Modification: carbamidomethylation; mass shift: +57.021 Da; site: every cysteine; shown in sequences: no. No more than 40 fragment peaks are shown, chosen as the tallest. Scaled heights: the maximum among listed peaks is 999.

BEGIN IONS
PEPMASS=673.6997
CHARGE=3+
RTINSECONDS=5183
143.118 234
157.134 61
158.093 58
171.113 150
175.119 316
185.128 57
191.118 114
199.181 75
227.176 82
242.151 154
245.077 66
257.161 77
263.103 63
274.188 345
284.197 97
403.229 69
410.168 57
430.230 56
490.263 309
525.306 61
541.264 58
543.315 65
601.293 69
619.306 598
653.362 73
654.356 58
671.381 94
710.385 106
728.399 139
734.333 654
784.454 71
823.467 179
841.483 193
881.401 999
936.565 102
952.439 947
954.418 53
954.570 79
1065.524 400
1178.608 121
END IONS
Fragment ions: a2 at 143.118, int AL-CO at 157.134, y1-NH3 at 158.093, b2 at 171.113, y1 at 175.119, int AL at 185.128, int IL-CO at 199.181, int IL at 227.176, int LQ at 242.151, int DE at 245.077, y2-NH3 at 257.161, int FD at 263.103, y2 at 274.188, b3 at 284.197, y3 at 403.229, y4 at 490.263, y5-H2O at 601.293, y5 at 619.306, b8-H2O at 710.385, b8 at 728.399, y6 at 734.333, b9-H2O at 823.467, b9 at 841.483, y7 at 881.401, y8 at 952.439, b10 at 954.570, y9 at 1065.524, y10 at 1178.608
Match: GILQGTSALLLAFDESEVR (0.99)
Modifications: none
Formula: C89H147N23O30
Theoretical neutral mass: 2018.0684 Da
Share of listed intensity explained: 89%
Bond coverage: 13 of 18
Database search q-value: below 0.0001

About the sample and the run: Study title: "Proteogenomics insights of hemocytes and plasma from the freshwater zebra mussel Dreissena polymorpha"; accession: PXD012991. Sample origin: Dreissena polymorpha. Proteins run briefly into SDS-PAGE, excised as a single band, trypsin digested; peptides analysed by LC-MS/MS on a Q Exactive HF. Digest: trypsin.